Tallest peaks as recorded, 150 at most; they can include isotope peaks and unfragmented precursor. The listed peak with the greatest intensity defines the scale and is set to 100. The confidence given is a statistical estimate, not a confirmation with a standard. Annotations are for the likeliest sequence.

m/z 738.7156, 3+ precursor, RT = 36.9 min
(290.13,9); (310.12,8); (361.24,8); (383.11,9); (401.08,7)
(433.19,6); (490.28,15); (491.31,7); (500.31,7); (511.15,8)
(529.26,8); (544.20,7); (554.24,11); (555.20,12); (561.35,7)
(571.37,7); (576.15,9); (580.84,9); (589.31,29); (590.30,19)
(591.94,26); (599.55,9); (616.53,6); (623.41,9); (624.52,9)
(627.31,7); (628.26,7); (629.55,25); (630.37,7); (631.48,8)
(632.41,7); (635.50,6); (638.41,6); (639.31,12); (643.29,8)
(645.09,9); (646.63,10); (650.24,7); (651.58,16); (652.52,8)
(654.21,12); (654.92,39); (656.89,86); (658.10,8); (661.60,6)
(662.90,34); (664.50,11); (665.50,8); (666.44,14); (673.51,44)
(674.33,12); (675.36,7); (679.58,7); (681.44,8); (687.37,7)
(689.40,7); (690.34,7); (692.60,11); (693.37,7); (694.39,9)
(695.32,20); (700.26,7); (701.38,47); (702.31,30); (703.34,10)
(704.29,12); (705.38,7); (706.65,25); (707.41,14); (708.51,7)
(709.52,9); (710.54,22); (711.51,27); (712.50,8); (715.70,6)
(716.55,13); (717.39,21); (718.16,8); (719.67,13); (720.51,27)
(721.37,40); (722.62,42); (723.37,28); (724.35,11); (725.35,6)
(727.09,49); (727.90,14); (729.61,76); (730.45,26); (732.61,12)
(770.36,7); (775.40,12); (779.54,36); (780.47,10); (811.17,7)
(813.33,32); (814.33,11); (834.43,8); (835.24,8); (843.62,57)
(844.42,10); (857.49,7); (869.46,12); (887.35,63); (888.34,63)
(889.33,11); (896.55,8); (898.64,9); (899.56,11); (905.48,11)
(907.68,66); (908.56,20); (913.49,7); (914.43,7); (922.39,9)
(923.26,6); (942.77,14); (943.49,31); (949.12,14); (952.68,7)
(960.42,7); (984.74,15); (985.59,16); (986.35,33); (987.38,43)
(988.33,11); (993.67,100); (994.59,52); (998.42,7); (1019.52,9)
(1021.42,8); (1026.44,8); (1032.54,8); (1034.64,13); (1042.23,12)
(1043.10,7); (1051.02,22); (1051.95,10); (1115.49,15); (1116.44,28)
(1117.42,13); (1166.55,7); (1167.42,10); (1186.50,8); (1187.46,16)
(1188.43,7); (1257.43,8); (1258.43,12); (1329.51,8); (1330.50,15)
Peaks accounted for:
310.12 → y2
401.08 → b4
529.26 → b5
591.94 → y9^2
639.31 → b6-18
662.90 → y16^3
666.44 → y5
673.51 → y10^2
701.38 → b12^2 or y17^3
722.62 → y11^2
770.36 → b7
779.54 → y12^2
813.33 → y6
814.33 → y6 iso1
843.62 → y13^2
869.46 → b8
907.68 → y14^2
993.67 → y16^2
1026.44 → y8
1032.54 → b9
1034.64 → b17^2
1051.02 → y17^2
Best hit: LDTAQQIVYRNVM[+15.9949]LENYK
Confidence: 99%
Modifications: oxidation on M13
Elemental formula: C97H156N26O31S
Theoretical neutral mass: 2213.1151 Da
Mass error: +4.5 ppm
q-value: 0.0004
Stretches of unproven order: T3-A4, N11-V12, L14-N16

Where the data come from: Instrument used: Orbitrap Fusion ETD. Fragmentation used: CID. Fragment masses are of low resolution, good to about 0.5 m/z. Source: synthetic peptides.